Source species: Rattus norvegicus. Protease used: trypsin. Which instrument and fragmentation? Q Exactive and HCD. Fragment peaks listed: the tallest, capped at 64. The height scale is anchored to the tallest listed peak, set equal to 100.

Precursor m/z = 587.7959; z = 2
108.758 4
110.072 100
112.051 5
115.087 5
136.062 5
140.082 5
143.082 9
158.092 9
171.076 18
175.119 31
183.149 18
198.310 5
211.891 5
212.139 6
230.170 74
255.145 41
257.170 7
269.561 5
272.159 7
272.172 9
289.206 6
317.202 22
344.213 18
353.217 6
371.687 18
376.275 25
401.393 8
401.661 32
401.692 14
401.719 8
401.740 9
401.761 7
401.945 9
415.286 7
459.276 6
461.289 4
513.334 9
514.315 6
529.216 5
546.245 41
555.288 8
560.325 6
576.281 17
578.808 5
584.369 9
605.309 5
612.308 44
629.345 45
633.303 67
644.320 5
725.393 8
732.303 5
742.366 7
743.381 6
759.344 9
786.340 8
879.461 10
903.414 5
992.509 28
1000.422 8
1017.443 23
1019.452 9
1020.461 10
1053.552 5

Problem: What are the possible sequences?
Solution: (tmt)-NVADNC(cam)PR (confidence 0.99)

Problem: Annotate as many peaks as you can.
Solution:
230.170,intact tag
629.345,b4
612.308,b4-NH3
546.245,y4
255.145,y2-NH3
175.119,y1
344.213,b1
158.092,y1-NH3
272.172,y2
415.286,a2
514.315,b3
743.381,b5
529.216,y4-NH3
732.303,y6
903.414,b6

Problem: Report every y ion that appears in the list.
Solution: y1, y2, y4 and y6.

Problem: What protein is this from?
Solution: Cartilage oligomeric matrix protein (Comp, P35444), residues 380 to 387.

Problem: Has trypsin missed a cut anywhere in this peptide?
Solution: No.